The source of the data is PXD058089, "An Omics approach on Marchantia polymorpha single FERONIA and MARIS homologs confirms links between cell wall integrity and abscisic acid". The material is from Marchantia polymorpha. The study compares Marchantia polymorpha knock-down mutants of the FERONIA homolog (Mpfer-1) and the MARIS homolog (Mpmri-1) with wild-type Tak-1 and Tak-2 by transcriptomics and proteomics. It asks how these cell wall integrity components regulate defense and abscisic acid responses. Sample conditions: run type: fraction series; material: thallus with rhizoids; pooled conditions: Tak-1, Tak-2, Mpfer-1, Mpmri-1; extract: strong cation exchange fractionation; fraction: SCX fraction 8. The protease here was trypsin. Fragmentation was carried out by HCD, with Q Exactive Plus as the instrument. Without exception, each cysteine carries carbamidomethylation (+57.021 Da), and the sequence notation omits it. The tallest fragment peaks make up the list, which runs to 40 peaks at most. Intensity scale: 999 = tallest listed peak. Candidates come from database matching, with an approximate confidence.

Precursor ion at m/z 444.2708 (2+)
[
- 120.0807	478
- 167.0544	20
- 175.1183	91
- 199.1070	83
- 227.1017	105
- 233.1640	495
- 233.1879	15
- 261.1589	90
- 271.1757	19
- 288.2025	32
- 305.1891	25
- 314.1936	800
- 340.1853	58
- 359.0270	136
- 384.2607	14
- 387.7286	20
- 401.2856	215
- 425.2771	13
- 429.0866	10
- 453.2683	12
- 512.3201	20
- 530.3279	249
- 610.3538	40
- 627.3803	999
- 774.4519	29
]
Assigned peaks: [(175.1183, "y1+ +R"), (288.2025, "y2+ +I"), (401.2856, "y3+ +I"), (530.3279, "y4+ +E"), (627.3803, "y5+ +P"), (314.1936, "y5++"), (774.4519, "y6+ +F"), (387.7286, "y6++"), (261.1589, "b2+ +LF"), (271.1757, "y2-NH3+"), (384.2607, "y3-NH3+"), (512.3201, "y4-H2O+"), (610.3538, "y5-NH3+"), (305.1891, "y5-H2O++"), (233.1640, "a2+"), (199.1070, "int(PE-CO)"), (227.1017, "int(PE)"), (340.1853, "int(PEI)"), (453.2683, "int(PEII)"), (120.0807, "imm F")]
Likeliest peptide: LFPEIIR
Reliability: confident, 99%
Theoretical neutral mass: 886.5276 Da
Error: -0.7 ppm
Share of listed intensity explained: 95%
Backbone bonds with an ion: 6 of 6
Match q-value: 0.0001
Measured neutral mass: 886.527 Da
Order taken from the database: none